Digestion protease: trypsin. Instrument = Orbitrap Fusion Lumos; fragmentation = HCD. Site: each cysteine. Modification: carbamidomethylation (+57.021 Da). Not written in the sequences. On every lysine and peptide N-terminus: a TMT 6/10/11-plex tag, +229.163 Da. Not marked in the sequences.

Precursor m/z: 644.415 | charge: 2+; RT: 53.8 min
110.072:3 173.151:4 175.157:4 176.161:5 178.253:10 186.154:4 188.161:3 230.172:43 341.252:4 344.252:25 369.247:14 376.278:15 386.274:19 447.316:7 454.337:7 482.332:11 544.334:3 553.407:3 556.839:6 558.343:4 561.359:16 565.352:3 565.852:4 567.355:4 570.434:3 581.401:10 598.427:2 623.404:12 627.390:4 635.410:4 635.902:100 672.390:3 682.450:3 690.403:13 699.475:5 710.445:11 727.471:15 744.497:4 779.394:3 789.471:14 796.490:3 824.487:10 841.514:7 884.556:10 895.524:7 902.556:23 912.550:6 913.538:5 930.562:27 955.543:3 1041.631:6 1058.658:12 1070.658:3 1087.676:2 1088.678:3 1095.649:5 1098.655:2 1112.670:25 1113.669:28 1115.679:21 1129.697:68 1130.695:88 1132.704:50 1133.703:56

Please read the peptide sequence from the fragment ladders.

Taking the precursor at m/z 644.415 with its charge of 2+, we get a neutral mass of 1286.815 Da.

From the C-terminus, the y series, with water plus one proton (19.018) as its origin:
y1 376.278: +357.260 = K(+229.16)
y2 447.316: +71.038 = A
y3 561.359: +114.043 = N
y4 690.403: +129.044 = E
y5 789.471: +99.068 = V
y6 902.556: +113.085 = L/I
The last y ion falls 385.27 short of MH+, which corresponds to R with the terminal +229.16

For the b series, read from the N-terminus and start from a proton (1.007):
b1 386.274: +385.267 = R with the terminal +229.16
b3 598.427: +212.153 = possibly L/I + V (order not shown)
b4 727.471: +129.044 = E
b5 841.514: +114.043 = N
b6 912.550: +71.036 = A
Taking water and the last b ion from MH+ leaves 357.26 = K(+229.16)

The assignment is RIVENAK, and calculation gives its mass as 1286.808 Da. The steps do not tell L from I, so the letters chosen there are not shown by the ladders.

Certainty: confident
Assignments: 230.172 tag ion | 376.278 y1 | 386.274 b1 | 447.316 y2 | 482.332 b2-NH3 | 544.334 y3-NH3 | 561.359 y3 | 570.434 a3 | 581.401 b3-NH3 | 598.427 b3 | 635.410 prec-H2O^2 | 635.902 prec-NH3^2 | 672.390 y4-H2O | 690.403 y4 | 699.475 a4 | 710.445 b4-NH3 | 727.471 b4 | 789.471 y5 | 824.487 b5-NH3 | 841.514 b5 | 884.556 a6 | 895.524 b6-NH3 | 902.556 y6 | 912.550 b6